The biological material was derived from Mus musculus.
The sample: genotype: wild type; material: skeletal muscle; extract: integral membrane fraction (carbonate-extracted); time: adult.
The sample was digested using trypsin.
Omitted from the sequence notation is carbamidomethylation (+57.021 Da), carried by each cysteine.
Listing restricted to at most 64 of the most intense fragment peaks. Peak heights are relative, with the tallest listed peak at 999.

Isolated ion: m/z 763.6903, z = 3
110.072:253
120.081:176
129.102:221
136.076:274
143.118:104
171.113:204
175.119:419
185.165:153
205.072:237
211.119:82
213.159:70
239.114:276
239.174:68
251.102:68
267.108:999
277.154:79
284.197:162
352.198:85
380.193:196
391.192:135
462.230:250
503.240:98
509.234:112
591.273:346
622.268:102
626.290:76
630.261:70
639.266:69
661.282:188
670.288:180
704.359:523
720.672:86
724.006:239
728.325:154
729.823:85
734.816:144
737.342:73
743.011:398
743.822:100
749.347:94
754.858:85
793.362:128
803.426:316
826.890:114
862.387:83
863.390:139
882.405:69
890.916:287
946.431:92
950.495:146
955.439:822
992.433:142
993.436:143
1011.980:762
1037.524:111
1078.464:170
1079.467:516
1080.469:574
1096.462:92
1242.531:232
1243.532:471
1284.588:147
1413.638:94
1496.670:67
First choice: [+27.9949]-THIEQRPDCSSFVIESAER [0.45]; alternatively T[+27.9949]HIEQRPDCSSFVIESAER [0.40]; alternatively anything else [0.15]
Neutral mass: 2288.049 Da
Peak annotations, taking the likeliest candidate:
110.072	imm H
120.081	imm F
175.119	y1
185.165	int. VI-CO
213.159	int. VI
239.114	a2
267.108	b2
352.198	a3
380.193	b3
462.230	y4
503.240	b8²⁺
509.234	b4
591.273	y5
661.282	b11-H2O²⁺
670.288	b11²⁺
704.359	y6
720.672	y18³⁺
734.816	b12-H2O²⁺
743.822	b12²⁺
793.362	b13²⁺
803.426	y7
826.890	y14²⁺
882.405	y15-NH3²⁺
890.916	y15²⁺
946.431	y16-H2O²⁺
950.495	y8
955.439	y16²⁺
1011.980	y17²⁺
1037.524	y9
1284.588	y11
1496.670	y13